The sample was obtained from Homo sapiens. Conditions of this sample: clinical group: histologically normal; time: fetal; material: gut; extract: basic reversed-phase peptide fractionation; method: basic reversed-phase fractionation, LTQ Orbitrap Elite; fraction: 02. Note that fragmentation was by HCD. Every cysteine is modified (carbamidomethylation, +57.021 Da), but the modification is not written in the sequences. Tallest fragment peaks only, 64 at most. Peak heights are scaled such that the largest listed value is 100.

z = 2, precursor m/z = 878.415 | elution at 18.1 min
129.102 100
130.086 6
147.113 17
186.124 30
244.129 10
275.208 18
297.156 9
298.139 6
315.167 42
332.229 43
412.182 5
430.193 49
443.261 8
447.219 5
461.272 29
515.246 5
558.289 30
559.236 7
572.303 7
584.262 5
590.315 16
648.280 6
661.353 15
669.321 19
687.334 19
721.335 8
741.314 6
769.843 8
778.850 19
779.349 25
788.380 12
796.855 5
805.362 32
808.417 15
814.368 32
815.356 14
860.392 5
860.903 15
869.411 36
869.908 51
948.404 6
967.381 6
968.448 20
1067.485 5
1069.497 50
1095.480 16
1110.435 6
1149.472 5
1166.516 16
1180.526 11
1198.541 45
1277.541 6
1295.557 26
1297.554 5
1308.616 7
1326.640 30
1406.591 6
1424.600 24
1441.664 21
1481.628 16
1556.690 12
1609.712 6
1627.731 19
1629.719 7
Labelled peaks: 147.113 is y1 +K | 275.208 is y2 +K | 332.229 is y3 +G | 461.272 is y4 +E | 590.315 is y5 +E | 661.353 is y6 +A | 808.417 is y7 +F | 968.448 is y8 +C | 1069.497 is y9 +T | 1198.541 is y10 +E | 1326.640 is y11 +K | 1441.664 is y12 +D | 721.335 is y12++ | 1556.690 is y13 +D | 778.850 is y13++ | 1627.731 is y14 +A | 814.368 is y14++ | 315.167 is b3 +KAD | 430.193 is b4 +D | 558.289 is b5 +K | 687.334 is b6 +E | 788.380 is b7 +T | 948.404 is b8 +C | 1095.480 is b9 +F | 1166.516 is b10 +A | 1295.557 is b11 +E | 648.280 is b11++ | 1424.600 is b12 +E | 1481.628 is b13 +G | 741.314 is b13++ | 1609.712 is b14 +K | 805.362 is b14++ | 129.102 is y1-H2O | 130.086 is y1-NH3 | 443.261 is y4-H2O | 572.303 is y5-H2O | 1180.526 is y10-H2O | 1308.616 is y11-H2O | 769.843 is y13-H2O++ | 297.156 is b3-H2O | 298.139 is b3-NH3 | 412.182 is b4-H2O | 669.321 is b6-H2O | 1277.541 is b11-H2O | 1406.591 is b12-H2O | 796.855 is b14-NH3++ | 1067.485 is a9 | 869.411 is precursor-H2O++ | 869.908 is precursor-NH3++ | 186.124 is GK internal | 244.129 is DK internal | 779.349 is y13++ isotope
Assignment: KADDKETCFAEEGKK (high)
Modified residues: only the fixed ones; Chemical formula: C73H118N20O28S; Calculated monoisotopic mass: 1754.8145 Da; Explained intensity: 93%; Backbone bonds with an ion: 14 of 14; From protein: Albumin (ALB, P02768); Protein positions: 584-598